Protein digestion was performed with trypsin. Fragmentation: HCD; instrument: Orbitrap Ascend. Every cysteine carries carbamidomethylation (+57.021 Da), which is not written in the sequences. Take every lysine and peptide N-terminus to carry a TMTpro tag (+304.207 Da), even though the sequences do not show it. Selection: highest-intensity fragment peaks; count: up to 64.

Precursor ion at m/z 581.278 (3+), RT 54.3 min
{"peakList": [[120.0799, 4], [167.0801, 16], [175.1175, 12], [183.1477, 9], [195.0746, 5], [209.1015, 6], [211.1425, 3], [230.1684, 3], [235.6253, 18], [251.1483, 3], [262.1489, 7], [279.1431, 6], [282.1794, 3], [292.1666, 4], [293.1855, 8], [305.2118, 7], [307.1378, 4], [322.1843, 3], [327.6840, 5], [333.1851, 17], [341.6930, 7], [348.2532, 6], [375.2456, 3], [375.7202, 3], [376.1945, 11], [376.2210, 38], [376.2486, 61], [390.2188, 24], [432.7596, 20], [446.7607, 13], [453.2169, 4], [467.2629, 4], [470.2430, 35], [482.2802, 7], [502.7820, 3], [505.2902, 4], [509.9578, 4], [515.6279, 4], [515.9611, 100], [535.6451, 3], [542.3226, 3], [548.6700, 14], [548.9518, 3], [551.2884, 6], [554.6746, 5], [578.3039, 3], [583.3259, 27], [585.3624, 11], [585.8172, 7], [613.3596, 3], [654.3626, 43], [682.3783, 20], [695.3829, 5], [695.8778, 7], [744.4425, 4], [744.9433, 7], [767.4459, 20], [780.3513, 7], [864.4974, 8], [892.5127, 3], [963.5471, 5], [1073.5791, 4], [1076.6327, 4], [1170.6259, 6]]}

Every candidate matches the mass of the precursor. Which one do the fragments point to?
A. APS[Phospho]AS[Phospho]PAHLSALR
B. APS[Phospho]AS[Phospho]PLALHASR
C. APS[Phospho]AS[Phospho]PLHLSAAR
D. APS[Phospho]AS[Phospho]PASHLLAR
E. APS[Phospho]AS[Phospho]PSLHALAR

B, sequence APS[Phospho]AS[Phospho]PLALHASR. b and y ions with a match: 5 for A, 12 for B, 7 for C, 5 for D and 5 for E.

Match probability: 0.99
Peak annotations: 175.1175 is y1, 183.1477 is int. PL-CO, 209.1015 is int. HA, 211.1425 is int. PL, 235.6253 is y4²⁺, 251.1483 is int. LH, 262.1489 is y2, 282.1794 is int. PLA, 292.1666 is y5²⁺, 305.2118 is whole tag, 322.1843 is int. ALH, 327.6840 is y6²⁺, 333.1851 is y3, 348.2532 is a1, 376.2486 is b1, 453.2169 is y4-NH3, 467.2629 is y9-H3PO4²⁺, 470.2430 is y4, 502.7820 is y10-H3PO4²⁺, 542.3226 is b3-H3PO4, 583.3259 is y5, 613.3596 is b4-H3PO4, 654.3626 is y6, 767.4459 is y7, 780.3513 is b5-H3PO4, 864.4974 is y8